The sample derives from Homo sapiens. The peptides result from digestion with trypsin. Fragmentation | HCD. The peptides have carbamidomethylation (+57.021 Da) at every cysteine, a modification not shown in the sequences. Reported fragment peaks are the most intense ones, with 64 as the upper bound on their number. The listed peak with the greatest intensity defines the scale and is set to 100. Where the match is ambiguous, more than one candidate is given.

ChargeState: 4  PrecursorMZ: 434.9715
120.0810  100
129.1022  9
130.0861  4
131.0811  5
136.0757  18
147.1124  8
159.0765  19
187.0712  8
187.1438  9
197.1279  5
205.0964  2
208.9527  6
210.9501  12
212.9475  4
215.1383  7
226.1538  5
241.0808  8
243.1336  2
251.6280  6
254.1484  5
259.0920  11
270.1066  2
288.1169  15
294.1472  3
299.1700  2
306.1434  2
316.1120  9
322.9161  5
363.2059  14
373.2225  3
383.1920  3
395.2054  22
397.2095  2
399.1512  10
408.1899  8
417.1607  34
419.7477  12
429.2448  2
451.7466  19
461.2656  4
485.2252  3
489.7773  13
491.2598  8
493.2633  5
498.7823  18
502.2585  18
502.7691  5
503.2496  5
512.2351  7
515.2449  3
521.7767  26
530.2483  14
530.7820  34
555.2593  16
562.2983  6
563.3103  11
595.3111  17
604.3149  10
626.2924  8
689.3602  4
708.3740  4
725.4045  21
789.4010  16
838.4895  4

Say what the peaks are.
{"147.1124": "y1+ +K", "429.2448": "y4+ +PNA", "789.4010": "y7+ +GM(+15.99)R", "395.2054": "y7++", "451.7466": "y8++ +I", "530.7820": "y10++ +GT", "604.3149": "y11++ +F", "159.0765": "b2+ +TG", "288.1169": "b3+ +E", "417.1607": "b4+ +E", "530.2483": "b5+ +I", "129.1022": "y1-H2O+", "130.0861": "y1-NH3+", "725.4045": "y7-CH4SO+", "363.2059": "y7-CH4SO++", "838.4895": "y8-CH4SO+", "419.7477": "y8-CH4SO++", "493.2633": "y9-H2O++", "498.7823": "y10-CH4SO++", "521.7767": "y10-H2O++", "595.3111": "y11-H2O++", "270.1066": "b3-H2O+", "399.1512": "b4-H2O+", "512.2351": "b5-H2O+", "131.0811": "a2+", "187.0712": "internal-GE", "187.1438": "internal-TI-CO", "197.1279": "internal-TI-H2O", "205.0964": "internal-FG", "215.1383": "internal-TI", "241.0808": "internal-EE-H2O", "243.1336": "internal-EI", "259.0920": "internal-EE", "306.1434": "internal-FGT", "316.1120": "internal-GEE", "120.0810": "imm F"}

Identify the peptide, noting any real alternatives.
TGEEIFGTIGM(+15.99)RPNAK 99%